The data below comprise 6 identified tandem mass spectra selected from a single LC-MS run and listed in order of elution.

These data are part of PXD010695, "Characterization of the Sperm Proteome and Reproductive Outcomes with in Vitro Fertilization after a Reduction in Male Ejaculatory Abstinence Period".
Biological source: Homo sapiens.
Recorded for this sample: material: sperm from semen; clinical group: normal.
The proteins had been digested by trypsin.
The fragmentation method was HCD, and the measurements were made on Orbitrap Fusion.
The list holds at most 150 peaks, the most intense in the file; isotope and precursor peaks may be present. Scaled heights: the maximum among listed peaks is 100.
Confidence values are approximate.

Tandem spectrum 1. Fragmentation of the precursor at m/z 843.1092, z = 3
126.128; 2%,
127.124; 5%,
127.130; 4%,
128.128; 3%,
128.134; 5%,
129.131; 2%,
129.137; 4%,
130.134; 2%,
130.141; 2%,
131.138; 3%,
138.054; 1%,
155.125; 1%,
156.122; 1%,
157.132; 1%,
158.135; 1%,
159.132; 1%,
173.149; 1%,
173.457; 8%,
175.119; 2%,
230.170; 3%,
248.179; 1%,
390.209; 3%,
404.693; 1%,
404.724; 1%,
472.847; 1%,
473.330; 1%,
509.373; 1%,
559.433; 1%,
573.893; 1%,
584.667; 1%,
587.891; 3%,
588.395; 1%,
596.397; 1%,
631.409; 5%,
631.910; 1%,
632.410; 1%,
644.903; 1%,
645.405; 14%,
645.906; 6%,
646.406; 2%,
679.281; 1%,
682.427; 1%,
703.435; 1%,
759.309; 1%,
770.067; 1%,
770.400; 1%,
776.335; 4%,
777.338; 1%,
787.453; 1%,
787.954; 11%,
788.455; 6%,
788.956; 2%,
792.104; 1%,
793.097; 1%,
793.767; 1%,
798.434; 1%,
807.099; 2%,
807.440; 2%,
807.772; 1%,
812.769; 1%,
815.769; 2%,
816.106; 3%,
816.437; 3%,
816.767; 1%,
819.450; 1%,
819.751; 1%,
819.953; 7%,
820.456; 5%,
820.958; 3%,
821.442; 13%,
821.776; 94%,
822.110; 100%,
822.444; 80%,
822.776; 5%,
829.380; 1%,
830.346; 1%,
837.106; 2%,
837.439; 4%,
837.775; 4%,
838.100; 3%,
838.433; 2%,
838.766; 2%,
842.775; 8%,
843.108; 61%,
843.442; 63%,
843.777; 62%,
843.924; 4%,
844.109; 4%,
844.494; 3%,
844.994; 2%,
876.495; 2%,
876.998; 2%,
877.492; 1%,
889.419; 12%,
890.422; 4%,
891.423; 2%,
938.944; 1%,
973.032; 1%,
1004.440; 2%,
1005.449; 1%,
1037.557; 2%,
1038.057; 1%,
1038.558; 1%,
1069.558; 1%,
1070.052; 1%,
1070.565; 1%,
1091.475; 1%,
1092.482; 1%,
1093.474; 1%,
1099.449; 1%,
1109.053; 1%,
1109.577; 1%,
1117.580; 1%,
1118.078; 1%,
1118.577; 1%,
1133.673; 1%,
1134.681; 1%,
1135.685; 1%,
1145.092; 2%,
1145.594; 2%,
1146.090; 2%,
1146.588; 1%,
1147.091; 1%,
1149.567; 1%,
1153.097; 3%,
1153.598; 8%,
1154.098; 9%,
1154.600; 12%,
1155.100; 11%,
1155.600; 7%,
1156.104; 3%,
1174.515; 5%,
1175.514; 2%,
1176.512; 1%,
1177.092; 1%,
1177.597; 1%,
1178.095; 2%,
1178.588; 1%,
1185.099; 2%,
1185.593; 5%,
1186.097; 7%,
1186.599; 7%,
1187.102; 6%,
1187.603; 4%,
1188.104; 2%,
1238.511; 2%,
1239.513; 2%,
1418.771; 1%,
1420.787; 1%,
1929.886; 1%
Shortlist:
* (+229.16)-K(+229.16)K(+229.16)TEDM(+15.99)SDLPC(+57.02)ESQR (prob. 0.99)
Marked peaks: 175.119 is y1, 390.209 is y3, 679.281 is y5, 776.335 is y6, 889.419 is y7, 1004.440 is y8, 1091.475 is y9, 1238.511 is y10, 472.847 is b2++, 587.891 is b4++, 645.405 is b5++, 819.953 is b8++, 876.495 is b9++, 1069.558 is b12++, 1177.092 is b14++, 759.309 is y6-NH3, 1174.515 is y10-CH4SO, 559.433 is a1, 821.776 is parent-CH4SO+++, 837.106 is parent-H2O+++, 837.439 is parent-NH3+++, 843.108 is parent+++, 230.170 is intact tag, 126.128 is reporter ion, 127.124 is reporter ion, 127.130 is reporter ion, 128.128 is reporter ion, 128.134 is reporter ion, 129.131 is reporter ion, 129.137 is reporter ion, 130.134 is reporter ion, 130.141 is reporter ion, 131.138 is reporter ion, 588.395 is b4++ isotope, 645.906 is b5++ isotope, 646.406 is b5++ 2nd isotope, 777.338 is y6 isotope, 820.456 is b8++ isotope, 820.958 is b8++ 2nd isotope, 822.110 is parent-CH4SO+++ isotope, 822.444 is parent-CH4SO+++ 2nd isotope, 822.776 is parent-CH4SO+++ 3rd isotope, 837.775 is parent-NH3+++ isotope, 843.442 is parent+++ isotope, 843.777 is parent+++ 2nd isotope, 844.109 is parent+++ 3rd isotope, 876.998 is b9++ isotope, 877.492 is b9++ 2nd isotope, 890.422 is y7 isotope, 891.423 is y7 2nd isotope, 1005.449 is y8 isotope, 1070.052 is b12++ isotope, 1175.514 is y10-CH4SO isotope, 1176.512 is y10-CH4SO 2nd isotope, 1177.597 is b14++ isotope, 1178.095 is b14++ 2nd isotope, 1178.588 is b14++ 3rd isotope, 1239.513 is y10 isotope

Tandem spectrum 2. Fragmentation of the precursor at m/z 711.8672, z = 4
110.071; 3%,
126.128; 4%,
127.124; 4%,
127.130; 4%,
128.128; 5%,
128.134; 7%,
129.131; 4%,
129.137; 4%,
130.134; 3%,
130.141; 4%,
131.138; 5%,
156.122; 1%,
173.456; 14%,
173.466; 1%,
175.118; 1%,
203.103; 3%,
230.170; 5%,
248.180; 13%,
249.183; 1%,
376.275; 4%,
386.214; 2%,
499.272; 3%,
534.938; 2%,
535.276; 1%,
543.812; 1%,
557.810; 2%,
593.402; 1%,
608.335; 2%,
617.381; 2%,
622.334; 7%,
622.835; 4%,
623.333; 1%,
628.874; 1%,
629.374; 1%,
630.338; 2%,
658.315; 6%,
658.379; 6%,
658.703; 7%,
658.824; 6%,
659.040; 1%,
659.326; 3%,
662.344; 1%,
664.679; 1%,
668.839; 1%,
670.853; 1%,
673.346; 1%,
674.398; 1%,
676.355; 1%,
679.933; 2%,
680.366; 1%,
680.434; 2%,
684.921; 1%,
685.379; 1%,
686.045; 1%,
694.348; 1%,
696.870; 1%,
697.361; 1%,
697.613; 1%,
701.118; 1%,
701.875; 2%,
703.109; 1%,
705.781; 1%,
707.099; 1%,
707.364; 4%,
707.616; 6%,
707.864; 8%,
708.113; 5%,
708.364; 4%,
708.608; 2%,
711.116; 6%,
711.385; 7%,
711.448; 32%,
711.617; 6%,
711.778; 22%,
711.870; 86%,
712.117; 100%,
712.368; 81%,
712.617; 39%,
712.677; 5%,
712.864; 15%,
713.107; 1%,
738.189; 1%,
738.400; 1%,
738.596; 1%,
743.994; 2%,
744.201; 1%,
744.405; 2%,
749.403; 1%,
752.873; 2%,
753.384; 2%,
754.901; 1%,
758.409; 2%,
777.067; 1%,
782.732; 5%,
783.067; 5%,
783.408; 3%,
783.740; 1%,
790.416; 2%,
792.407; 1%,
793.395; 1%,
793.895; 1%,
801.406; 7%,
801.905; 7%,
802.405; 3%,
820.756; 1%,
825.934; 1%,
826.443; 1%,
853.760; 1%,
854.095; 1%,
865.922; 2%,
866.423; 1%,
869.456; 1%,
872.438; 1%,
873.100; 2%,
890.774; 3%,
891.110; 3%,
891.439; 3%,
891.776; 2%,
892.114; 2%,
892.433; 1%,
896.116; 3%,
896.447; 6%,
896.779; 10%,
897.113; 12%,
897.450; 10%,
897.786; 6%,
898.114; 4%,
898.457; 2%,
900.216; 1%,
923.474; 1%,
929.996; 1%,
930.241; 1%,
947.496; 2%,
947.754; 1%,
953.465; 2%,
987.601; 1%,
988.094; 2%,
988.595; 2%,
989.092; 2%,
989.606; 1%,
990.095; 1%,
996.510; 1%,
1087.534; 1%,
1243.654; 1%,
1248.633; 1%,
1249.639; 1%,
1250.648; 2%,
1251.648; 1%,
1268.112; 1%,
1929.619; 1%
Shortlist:
* (+229.16)-GPDK(+229.16)EEEPPAAASHGQGWRPGGR (prob. 0.90)
Marked peaks: 175.118 is y1, 386.214 is y4, 668.839 is y13++, 752.873 is y15++, 801.406 is y16++, 865.922 is y17++, 782.732 is y20+++, 499.272 is b3, 557.810 is b6++, 1243.654 is b7, 622.334 is b7++, 670.853 is b8++, 754.901 is b10++, 790.416 is b11++, 825.934 is b12++, 869.456 is b13++, 890.774 is b22+++, 896.447 is y8-NH3, 953.465 is y9-NH3, 792.407 is y16-H2O++, 662.344 is b8-NH3++, 707.364 is parent-H2O++++, 707.616 is parent-NH3++++, 711.870 is parent++++, 110.071 is imm. H, 230.170 is intact tag, 126.128 is reporter ion, 127.124 is reporter ion, 127.130 is reporter ion, 128.128 is reporter ion, 128.134 is reporter ion, 129.131 is reporter ion, 129.137 is reporter ion, 130.134 is reporter ion, 130.141 is reporter ion, 131.138 is reporter ion, 622.835 is b7++ isotope, 623.333 is b7++ 2nd isotope, 707.864 is parent-NH3++++ isotope, 708.113 is parent-NH3++++ 2nd isotope, 708.364 is parent-NH3++++ 3rd isotope, 712.117 is parent++++ isotope, 712.368 is parent++++ 2nd isotope, 712.617 is parent++++ 3rd isotope, 783.067 is y20+++ isotope, 783.408 is y20+++ 2nd isotope, 783.740 is y20+++ 3rd isotope, 801.905 is y16++ isotope, 802.405 is y16++ 2nd isotope, 826.443 is b12++ isotope, 866.423 is y17++ isotope, 891.110 is b22+++ isotope, 891.439 is b22+++ 2nd isotope, 891.776 is b22+++ 3rd isotope

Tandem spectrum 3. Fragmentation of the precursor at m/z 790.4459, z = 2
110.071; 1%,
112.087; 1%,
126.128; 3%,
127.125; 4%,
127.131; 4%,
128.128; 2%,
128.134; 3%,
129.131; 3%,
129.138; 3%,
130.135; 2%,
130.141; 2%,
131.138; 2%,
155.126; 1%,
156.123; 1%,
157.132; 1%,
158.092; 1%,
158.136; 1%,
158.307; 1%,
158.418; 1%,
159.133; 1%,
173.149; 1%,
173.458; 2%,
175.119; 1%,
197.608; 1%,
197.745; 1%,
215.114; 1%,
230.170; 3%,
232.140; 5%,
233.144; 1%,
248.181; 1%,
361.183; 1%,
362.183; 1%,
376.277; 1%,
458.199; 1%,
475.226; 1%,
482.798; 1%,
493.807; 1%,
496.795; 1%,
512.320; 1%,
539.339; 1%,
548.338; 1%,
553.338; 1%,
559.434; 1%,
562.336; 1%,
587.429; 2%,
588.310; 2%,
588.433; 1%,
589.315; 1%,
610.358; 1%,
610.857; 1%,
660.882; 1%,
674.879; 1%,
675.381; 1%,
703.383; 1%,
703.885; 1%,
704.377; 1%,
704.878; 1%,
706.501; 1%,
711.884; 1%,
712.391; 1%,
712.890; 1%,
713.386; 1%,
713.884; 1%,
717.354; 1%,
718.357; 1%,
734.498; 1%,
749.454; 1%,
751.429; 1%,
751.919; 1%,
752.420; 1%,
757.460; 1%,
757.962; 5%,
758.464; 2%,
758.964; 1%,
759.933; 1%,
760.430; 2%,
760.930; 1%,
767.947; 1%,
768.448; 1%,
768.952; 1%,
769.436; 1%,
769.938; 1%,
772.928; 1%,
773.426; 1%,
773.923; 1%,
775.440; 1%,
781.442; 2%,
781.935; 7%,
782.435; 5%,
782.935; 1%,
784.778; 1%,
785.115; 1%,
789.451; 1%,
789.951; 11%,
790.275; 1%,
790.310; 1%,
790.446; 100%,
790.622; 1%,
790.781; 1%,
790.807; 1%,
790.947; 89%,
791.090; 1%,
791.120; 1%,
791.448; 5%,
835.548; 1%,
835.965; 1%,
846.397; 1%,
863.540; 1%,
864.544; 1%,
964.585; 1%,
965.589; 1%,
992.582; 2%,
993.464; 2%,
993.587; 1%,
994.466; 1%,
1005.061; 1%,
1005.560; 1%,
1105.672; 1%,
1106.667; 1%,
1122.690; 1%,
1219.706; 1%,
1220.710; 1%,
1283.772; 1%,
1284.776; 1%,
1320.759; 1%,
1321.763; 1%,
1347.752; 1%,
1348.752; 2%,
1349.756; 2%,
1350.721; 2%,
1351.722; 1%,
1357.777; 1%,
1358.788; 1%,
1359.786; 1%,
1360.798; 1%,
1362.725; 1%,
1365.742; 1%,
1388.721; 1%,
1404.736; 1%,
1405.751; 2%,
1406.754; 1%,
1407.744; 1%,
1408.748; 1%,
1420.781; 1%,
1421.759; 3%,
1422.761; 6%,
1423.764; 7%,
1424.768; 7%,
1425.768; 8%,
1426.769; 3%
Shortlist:
* (+229.16)-K(+229.16)FEEINEGR (prob. 0.99)
Marked peaks: 175.119 is y1, 232.140 is y2, 361.183 is y3, 475.226 is y4, 588.310 is y5, 717.354 is y6, 846.397 is y7, 993.464 is y8, 587.429 is b1, 734.498 is b2, 863.540 is b3, 992.582 is b4, 496.795 is b4++, 1105.672 is b5, 553.338 is b5++, 1219.706 is b6, 610.358 is b6++, 1348.752 is b7, 674.879 is b7++, 703.383 is b8++, 158.092 is y1-NH3, 215.114 is y2-NH3, 458.199 is y4-NH3, 559.434 is a1, 706.501 is a2, 835.548 is a3, 964.585 is a4, 1320.759 is a7, 781.442 is parent-H2O++, 781.935 is parent-NH3++, 790.446 is parent++, 112.087 is imm. R-NH3, 230.170 is intact tag, 126.128 is reporter ion, 127.125 is reporter ion, 127.131 is reporter ion, 128.128 is reporter ion, 128.134 is reporter ion, 129.131 is reporter ion, 129.138 is reporter ion, 130.135 is reporter ion, 130.141 is reporter ion, 131.138 is reporter ion, 233.144 is y2 isotope, 588.433 is b1 isotope, 589.315 is y5 isotope, 610.857 is b6++ isotope, 675.381 is b7++ isotope, 703.885 is b8++ isotope, 718.357 is y6 isotope, 782.435 is parent-NH3++ isotope, 782.935 is parent-NH3++ 2nd isotope, 864.544 is b3 isotope, 965.589 is a4 isotope, 993.587 is b4 isotope, 994.466 is y8 isotope, 1106.667 is b5 isotope, 1220.710 is b6 isotope, 1321.763 is a7 isotope, 1349.756 is b7 isotope

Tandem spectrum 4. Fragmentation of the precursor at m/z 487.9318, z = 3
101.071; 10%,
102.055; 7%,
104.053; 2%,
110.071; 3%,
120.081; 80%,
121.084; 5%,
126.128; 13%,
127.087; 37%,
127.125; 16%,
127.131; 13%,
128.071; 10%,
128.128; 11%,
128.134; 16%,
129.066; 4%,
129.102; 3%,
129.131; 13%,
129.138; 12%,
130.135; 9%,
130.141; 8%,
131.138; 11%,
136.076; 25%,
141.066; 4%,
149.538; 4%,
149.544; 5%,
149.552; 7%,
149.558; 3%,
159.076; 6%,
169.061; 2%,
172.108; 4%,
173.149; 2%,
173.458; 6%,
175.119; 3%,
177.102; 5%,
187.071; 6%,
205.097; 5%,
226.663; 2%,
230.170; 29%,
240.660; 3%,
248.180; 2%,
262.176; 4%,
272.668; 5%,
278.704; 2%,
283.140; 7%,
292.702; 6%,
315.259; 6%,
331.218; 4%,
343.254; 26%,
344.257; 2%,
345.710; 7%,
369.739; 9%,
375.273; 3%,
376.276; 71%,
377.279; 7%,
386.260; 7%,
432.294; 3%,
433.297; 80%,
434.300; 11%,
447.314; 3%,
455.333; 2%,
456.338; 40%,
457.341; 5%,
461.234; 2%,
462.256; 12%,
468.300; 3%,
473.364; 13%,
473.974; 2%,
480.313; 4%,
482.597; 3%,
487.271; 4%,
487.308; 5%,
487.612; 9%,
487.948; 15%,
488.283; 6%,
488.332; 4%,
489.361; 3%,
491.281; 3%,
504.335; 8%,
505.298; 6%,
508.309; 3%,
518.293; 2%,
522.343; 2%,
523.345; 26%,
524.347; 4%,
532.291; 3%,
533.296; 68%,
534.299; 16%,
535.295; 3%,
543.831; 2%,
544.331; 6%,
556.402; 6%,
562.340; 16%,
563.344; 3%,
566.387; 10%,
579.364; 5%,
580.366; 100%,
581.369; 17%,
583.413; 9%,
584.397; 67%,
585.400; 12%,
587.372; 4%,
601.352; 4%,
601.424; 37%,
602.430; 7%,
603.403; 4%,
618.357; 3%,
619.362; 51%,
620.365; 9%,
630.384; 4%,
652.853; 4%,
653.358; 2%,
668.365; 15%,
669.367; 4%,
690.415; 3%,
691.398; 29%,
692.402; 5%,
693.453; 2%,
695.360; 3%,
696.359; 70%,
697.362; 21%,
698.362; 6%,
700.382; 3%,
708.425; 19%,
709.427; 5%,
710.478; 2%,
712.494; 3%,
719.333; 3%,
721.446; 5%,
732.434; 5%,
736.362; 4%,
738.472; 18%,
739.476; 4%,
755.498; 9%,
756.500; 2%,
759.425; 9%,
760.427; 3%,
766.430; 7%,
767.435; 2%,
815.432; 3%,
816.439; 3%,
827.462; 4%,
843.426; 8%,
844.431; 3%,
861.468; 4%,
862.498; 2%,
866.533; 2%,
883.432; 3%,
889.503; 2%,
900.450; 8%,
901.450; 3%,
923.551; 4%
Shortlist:
* (+229.16)-TMAYFGEGK(+229.16) (prob. 0.99)
Marked peaks: 376.276 is y1, 433.297 is y2, 562.340 is y3, 619.362 is y4, 766.430 is y5, 331.218 is b1, 462.256 is b2, 533.296 is b3, 696.359 is b4, 843.426 is b5, 900.450 is b6, 544.331 is y3-H2O, 272.668 is y3-H2O++, 601.352 is y4-H2O, 505.298 is a3, 668.365 is a4, 815.432 is a5, 159.076 is int GE-CO, 169.061 is int GE-H2O, 177.102 is int FG-CO, 187.071 is int GE, 205.097 is int FG, 102.055 is imm. E, 104.053 is imm. M, 120.081 is imm. F, 136.076 is imm. Y, 230.170 is intact tag, 126.128 is reporter ion, 127.125 is reporter ion, 127.131 is reporter ion, 128.128 is reporter ion, 128.134 is reporter ion, 129.131 is reporter ion, 129.138 is reporter ion, 130.135 is reporter ion, 130.141 is reporter ion, 131.138 is reporter ion, 121.084 is imm. F isotope, 377.279 is y1 isotope, 434.300 is y2 isotope, 534.299 is b3 isotope, 563.344 is y3 isotope, 620.365 is y4 isotope, 669.367 is a4 isotope, 697.362 is b4 isotope, 698.362 is b4 2nd isotope, 767.435 is y5 isotope, 816.439 is a5 isotope, 844.431 is b5 isotope, 901.450 is b6 isotope

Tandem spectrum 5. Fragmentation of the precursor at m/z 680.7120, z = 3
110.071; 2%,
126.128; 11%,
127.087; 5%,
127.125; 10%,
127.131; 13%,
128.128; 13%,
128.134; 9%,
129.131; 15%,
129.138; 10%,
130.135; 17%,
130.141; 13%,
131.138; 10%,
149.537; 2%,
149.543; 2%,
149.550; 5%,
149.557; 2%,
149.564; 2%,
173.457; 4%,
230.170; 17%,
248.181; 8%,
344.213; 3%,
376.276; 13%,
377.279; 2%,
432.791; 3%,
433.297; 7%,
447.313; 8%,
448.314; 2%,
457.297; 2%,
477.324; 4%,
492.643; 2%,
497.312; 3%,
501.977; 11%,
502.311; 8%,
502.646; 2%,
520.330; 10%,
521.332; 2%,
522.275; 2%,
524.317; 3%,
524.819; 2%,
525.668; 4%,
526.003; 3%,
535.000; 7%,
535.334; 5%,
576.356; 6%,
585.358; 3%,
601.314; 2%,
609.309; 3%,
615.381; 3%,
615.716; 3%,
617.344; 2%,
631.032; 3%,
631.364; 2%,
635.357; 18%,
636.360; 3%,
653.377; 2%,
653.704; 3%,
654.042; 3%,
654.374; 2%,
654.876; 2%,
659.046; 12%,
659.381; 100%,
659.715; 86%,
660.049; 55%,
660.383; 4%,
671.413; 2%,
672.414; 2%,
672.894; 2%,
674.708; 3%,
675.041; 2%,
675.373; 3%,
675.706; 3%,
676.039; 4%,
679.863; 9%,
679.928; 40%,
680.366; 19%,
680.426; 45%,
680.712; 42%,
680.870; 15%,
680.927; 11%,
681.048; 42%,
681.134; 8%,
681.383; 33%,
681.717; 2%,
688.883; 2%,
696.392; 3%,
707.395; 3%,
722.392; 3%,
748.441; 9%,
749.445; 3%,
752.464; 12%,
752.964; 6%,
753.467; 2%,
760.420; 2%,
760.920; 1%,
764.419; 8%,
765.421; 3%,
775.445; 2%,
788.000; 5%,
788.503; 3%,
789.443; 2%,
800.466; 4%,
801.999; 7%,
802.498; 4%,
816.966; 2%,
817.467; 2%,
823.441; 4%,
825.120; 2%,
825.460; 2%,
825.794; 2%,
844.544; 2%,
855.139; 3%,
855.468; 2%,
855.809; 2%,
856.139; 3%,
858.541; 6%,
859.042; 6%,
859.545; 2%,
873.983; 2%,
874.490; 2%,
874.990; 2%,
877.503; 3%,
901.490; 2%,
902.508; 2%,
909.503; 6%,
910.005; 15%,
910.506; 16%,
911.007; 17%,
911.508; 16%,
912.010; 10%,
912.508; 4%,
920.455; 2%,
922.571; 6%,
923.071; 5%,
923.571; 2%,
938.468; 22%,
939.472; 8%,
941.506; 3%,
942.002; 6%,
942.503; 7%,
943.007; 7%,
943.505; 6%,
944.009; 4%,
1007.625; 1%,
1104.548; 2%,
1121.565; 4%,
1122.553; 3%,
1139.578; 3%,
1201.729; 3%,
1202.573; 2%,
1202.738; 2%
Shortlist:
* (+229.16)-NLQM(+15.99)WEEMK(+229.16)K(+229.16) (prob. 0.90)
Marked peaks: 376.276 is y1, 432.791 is y3++, 497.312 is y4++, 654.876 is y6++, 344.213 is b1, 457.297 is b2, 585.358 is b3, 659.381 is parent-CH4SO+++, 674.708 is parent-H2O+++, 680.712 is parent+++, 230.170 is intact tag, 126.128 is reporter ion, 127.125 is reporter ion, 127.131 is reporter ion, 128.128 is reporter ion, 128.134 is reporter ion, 129.131 is reporter ion, 129.138 is reporter ion, 130.135 is reporter ion, 130.141 is reporter ion, 131.138 is reporter ion, 377.279 is y1 isotope, 659.715 is parent-CH4SO+++ isotope, 660.049 is parent-CH4SO+++ 2nd isotope, 660.383 is parent-CH4SO+++ 3rd isotope, 675.041 is parent-H2O+++ isotope, 675.373 is parent-H2O+++ 2nd isotope, 675.706 is parent-H2O+++ 3rd isotope, 681.048 is parent+++ isotope, 681.383 is parent+++ 2nd isotope, 681.717 is parent+++ 3rd isotope

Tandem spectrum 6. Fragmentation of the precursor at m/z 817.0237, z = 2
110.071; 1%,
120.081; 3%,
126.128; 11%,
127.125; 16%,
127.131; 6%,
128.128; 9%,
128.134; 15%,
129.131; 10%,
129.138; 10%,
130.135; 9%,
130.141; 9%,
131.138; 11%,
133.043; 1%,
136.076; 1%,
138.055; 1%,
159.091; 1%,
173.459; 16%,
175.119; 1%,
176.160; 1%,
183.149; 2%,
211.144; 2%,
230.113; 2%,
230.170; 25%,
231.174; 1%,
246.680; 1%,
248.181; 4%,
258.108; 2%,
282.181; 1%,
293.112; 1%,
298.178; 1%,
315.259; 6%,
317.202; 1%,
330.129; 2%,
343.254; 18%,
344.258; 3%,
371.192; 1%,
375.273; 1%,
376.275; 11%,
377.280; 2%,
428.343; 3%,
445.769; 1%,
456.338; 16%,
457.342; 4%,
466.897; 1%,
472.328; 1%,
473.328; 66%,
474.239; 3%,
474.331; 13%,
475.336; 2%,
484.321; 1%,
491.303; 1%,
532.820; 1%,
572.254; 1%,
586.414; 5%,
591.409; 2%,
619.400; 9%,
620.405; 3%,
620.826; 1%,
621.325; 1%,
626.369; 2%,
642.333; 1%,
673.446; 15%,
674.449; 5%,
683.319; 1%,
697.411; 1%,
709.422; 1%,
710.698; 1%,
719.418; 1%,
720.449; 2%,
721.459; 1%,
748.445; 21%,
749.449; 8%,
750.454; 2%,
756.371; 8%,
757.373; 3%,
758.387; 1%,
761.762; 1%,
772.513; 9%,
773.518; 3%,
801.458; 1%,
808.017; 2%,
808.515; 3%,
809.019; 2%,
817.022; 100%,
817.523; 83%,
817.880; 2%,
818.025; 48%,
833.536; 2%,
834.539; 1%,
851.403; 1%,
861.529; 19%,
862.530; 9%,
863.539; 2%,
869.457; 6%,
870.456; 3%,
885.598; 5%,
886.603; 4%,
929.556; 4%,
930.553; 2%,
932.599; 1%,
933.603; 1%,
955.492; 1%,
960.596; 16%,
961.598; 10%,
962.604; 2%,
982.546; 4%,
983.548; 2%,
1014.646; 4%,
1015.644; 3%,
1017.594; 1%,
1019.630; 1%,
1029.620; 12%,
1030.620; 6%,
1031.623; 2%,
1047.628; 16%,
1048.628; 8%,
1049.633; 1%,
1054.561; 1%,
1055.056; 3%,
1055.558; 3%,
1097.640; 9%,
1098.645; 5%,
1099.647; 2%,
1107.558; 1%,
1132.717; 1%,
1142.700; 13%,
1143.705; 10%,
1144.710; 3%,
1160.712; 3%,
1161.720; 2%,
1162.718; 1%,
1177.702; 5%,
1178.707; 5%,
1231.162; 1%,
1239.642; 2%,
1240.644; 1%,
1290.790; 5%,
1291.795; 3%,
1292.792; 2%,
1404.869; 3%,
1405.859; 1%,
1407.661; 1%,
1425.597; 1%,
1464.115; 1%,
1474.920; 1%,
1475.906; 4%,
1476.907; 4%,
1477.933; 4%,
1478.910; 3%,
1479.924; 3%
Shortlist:
* (+229.16)-LLYELVSIPK(+229.16) (prob. 0.99)
Marked peaks: 376.275 is y1, 473.328 is y2, 586.414 is y3, 673.446 is y4, 772.513 is y5, 885.598 is y6, 1014.646 is y7, 1177.702 is y8, 1290.790 is y9, 343.254 is b1, 456.338 is b2, 619.400 is b3, 748.445 is b4, 861.529 is b5, 960.596 is b6, 1047.628 is b7, 1160.712 is b8, 1029.620 is b7-H2O, 1142.700 is b8-H2O, 315.259 is a1, 428.343 is a2, 591.409 is a3, 720.449 is a4, 833.536 is a5, 932.599 is a6, 1019.630 is a7, 1132.717 is a8, 808.017 is parent-H2O++, 808.515 is parent-NH3++, 817.022 is parent++, 183.149 is int IP-CO, 211.144 is int IP, 293.112 is int YE, 298.178 is int SIP, 136.076 is imm. Y, 230.170 is intact tag, 126.128 is reporter ion, 127.125 is reporter ion, 127.131 is reporter ion, 128.128 is reporter ion, 128.134 is reporter ion, 129.131 is reporter ion, 129.138 is reporter ion, 130.135 is reporter ion, 130.141 is reporter ion, 131.138 is reporter ion, 231.174 is intact tag isotope, 344.258 is b1 isotope, 377.280 is y1 isotope, 457.342 is b2 isotope, 474.331 is y2 isotope, 475.336 is y2 2nd isotope, 620.405 is b3 isotope, 674.449 is y4 isotope, 721.459 is a4 isotope, 749.449 is b4 isotope, 750.454 is b4 2nd isotope, 773.518 is y5 isotope, 809.019 is parent-NH3++ isotope, 817.523 is parent++ isotope, 818.025 is parent++ 2nd isotope, 834.539 is a5 isotope, 862.530 is b5 isotope, 863.539 is b5 2nd isotope, 886.603 is y6 isotope, 933.603 is a6 isotope, 961.598 is b6 isotope, 962.604 is b6 2nd isotope, 1015.644 is y7 isotope, 1030.620 is b7-H2O isotope, 1031.623 is b7-H2O 2nd isotope, 1048.628 is b7 isotope, 1049.633 is b7 2nd isotope, 1143.705 is b8-H2O isotope, 1144.710 is b8-H2O 2nd isotope, 1161.720 is b8 isotope, 1162.718 is b8 2nd isotope, 1178.707 is y8 isotope, 1291.795 is y9 isotope, 1292.792 is y9 2nd isotope
Likely co-fragmented peptide: (+229.16)-EDPANILQELPAPLLDDK(+229.16) (3+), giving 474.239 is b2, 491.303 is y2, 642.333 is b4, 719.418 is y4, 756.371 is b5, 869.457 is b6, 929.556 is y6, 982.546 is b7, 1097.640 is y8, 1239.642 is b9